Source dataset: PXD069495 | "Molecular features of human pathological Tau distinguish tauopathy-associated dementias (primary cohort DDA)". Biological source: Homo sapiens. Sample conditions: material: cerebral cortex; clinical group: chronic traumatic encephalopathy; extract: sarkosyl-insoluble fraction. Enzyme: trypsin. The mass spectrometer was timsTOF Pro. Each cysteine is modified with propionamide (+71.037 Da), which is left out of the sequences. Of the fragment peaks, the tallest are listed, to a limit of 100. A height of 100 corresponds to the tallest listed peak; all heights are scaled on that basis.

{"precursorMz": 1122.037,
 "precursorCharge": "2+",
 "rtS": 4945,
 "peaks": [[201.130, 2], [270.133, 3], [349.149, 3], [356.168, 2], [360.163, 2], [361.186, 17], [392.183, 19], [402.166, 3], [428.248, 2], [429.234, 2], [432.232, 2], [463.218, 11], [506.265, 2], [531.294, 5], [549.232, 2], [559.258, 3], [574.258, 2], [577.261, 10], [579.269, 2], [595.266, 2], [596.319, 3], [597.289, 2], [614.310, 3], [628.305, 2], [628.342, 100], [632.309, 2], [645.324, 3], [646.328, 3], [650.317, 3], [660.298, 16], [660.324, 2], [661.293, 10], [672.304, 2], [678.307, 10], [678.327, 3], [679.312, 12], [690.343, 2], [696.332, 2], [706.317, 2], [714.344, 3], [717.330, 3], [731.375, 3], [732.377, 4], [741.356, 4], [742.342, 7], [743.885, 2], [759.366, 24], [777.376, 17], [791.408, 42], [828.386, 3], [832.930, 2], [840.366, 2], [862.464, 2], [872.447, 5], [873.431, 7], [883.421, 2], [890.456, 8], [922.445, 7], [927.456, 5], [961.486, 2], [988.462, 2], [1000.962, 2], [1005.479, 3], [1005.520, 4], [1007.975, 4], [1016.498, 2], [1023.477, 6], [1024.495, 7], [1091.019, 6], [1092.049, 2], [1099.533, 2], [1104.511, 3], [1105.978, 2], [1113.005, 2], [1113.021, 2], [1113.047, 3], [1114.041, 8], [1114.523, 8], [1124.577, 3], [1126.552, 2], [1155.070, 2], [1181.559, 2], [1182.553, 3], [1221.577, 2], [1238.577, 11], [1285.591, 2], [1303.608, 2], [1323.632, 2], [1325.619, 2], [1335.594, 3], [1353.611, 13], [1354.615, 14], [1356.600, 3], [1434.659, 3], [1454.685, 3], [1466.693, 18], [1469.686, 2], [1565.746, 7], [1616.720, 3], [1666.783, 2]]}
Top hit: DLYANTVLS(fo)GGTTMYPGIADR (90%)
Elemental formula: C97H151N25O34S
Monoisotopic mass: 2242.0576 Da
Share of listed intensity explained: 69%
Measured neutral mass: 2242.059 Da
Order not fixed by the main ion series: D1-L2, G11-T12, G17-I18, A19-R21
Fragment annotation:
internal YAN	349.149
y3	361.186
b3	392.183
internal NTVL	428.248
internal TVLS(fo)	429.234
b4	463.218
y5	531.294
b5-18	559.258
b5	577.261
y6	628.342
a6	650.317
b6-18	660.298
b6-17	661.293
b6	678.307
b7-18	759.366
b7	777.376
y7	791.408
a8	862.464
b8-18	872.447
b8-17	873.431
b8	890.456
y8	922.445
b9-17	988.462
b9	1005.479
y19^2+	1007.975
y9	1023.477
precursor-18^2+	1113.021
y11	1181.559
y12-17	1221.577
y12	1238.577
b13-18	1303.608
y13-18	1335.594
y13	1353.611
y13 M+1	1354.615
b14-18	1434.659
y14	1466.693
y15	1565.746
y16	1666.783